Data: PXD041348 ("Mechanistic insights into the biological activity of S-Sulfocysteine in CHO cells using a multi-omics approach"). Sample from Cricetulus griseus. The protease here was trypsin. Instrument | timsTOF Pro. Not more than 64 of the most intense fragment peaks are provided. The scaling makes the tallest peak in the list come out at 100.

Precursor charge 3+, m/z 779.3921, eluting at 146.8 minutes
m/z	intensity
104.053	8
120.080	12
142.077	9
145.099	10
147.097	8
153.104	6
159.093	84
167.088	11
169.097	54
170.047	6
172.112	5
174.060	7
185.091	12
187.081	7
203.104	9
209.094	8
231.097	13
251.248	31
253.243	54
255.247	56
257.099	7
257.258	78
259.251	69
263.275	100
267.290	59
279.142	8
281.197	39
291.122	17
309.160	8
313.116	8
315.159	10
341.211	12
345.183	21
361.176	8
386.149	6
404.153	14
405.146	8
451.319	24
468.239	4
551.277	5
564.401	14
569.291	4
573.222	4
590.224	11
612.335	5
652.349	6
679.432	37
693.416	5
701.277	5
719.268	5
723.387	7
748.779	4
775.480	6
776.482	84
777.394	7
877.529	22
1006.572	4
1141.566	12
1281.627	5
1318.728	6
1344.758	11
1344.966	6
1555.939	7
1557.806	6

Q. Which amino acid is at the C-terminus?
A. Lysine, symbol K.

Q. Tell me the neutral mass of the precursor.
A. Applying (m/z − 1.00728) × 3 yields 2335.154 Da.

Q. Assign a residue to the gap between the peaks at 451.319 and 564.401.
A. Gap of 113.082 observed, consistent with residue mass 113.084 for leucine or isoleucine (L/I).

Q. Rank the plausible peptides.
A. [+42.0106]-MTEWETATPAVAETPDIK[+304.2071]
Assignment confidence: 99%

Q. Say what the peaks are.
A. immonium M = 104.053, immonium W = 159.093, b1 = 174.060, b2-H2O = 257.099, b3 = 404.153, y1 = 451.319, y2 = 564.401, int PAVAET = 569.291, b4 = 590.224, y3 = 679.432, b5 = 719.268, y4 = 776.482, y5 = 877.529, y6 = 1006.572, y10 = 1344.758

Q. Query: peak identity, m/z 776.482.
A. What appears at m/z 776.482 is y4, namely the last 4 residues (PDIK), charge 1+.